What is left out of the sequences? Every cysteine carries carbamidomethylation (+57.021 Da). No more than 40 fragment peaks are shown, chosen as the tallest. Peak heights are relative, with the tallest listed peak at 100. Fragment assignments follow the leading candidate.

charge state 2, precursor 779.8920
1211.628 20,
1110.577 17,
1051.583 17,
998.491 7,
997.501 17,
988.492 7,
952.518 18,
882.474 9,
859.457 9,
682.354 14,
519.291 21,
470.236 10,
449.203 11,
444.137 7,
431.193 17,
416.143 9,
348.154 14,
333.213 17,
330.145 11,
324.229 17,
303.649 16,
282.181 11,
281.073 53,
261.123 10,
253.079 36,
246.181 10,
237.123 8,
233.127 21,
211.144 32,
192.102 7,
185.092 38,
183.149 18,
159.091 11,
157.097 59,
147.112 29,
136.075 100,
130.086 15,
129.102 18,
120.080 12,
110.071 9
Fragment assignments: {"147.11": "y1 +K", "246.18": "y2 +V", "333.21": "y3 +S", "519.29": "y4 +W", "682.35": "y5 +Y", "882.47": "y7 +SL", "997.50": "y8 +D", "1110.58": "y9 +L", "1211.63": "y10 +T", "185.09": "b2 +SP", "348.15": "b3 +Y", "449.20": "b4 +T", "129.10": "y1-H2O", "130.09": "y1-NH3", "330.15": "b3-H2O", "431.19": "b4-H2O", "157.10": "a2", "233.13": "PY-CO internal", "261.12": "PY internal", "136.08": "immonium Y", "159.09": "immonium W"}
Best match: SPYTLDSLYWSVK
Certainty: near certain, 99%
Chemical formula: C74H107N15O22 | Share of listed intensity explained: 61% | Backbone bonds with an ion: 10 of 12 | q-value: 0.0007 | Protein's organism: Homo sapiens | Precursor neutral mass: 1557.769 Da

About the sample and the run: Organisms in this study: Caenorhabditis elegans and Homo sapiens. The enzyme used for digestion was trypsin. Instrument = Q Exactive HF; fragmentation = HCD.